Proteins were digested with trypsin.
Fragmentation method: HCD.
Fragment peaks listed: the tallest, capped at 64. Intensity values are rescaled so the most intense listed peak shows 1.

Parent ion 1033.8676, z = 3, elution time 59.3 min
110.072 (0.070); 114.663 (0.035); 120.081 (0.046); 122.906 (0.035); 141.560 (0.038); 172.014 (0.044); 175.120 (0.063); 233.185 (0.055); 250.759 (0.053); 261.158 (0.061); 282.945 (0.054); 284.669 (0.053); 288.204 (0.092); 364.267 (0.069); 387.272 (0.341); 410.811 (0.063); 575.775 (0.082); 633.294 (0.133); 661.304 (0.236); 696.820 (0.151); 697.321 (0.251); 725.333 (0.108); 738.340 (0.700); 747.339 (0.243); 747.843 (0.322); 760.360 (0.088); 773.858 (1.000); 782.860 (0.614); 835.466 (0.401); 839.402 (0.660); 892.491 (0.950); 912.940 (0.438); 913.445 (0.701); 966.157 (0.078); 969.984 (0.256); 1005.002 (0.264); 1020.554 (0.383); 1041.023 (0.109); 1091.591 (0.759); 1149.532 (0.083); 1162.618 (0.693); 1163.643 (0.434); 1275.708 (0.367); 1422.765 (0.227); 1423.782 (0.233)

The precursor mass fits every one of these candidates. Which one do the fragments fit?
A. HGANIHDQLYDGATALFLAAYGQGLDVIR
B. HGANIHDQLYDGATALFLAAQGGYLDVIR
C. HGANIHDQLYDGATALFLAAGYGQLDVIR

(B)
Matched ions (b and y): 16 for A, 18 for B and 16 for C.

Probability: 0.99
Annotation: 110.072 (immonium H), 120.081 (immonium F), 175.120 (y1), 261.158 (int LF), 288.204 (y2), 387.272 (y3), 661.304 (b12^2), 696.820 (b13^2), 697.321 (b13^2 M+1), 738.340 (b14-H2O^2), 747.339 (b14^2), 747.843 (b14^2 M+1), 773.858 (b15-H2O^2), 782.860 (b15^2), 835.466 (y7), 839.402 (b16^2), 892.491 (y8), 912.940 (b17^2), 913.445 (b17^2 M+1), 1005.002 (b19^2), 1020.554 (y9), 1091.591 (y10), 1149.532 (b10), 1162.618 (y11), 1275.708 (y12), 1422.765 (y13)